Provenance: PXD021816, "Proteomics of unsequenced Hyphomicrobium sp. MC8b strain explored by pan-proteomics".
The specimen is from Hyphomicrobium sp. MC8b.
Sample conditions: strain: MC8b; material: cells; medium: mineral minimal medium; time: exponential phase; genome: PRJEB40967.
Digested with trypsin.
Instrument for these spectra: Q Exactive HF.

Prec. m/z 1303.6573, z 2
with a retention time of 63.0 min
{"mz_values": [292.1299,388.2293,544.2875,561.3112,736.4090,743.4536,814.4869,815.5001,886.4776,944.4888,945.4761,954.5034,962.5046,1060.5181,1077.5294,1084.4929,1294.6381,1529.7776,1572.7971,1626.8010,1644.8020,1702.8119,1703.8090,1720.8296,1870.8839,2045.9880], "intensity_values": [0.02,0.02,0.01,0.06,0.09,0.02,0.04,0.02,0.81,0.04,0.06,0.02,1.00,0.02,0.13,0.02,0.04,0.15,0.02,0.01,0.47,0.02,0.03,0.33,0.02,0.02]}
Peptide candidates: unidentified
Precursor neutral mass: 2605.300 Da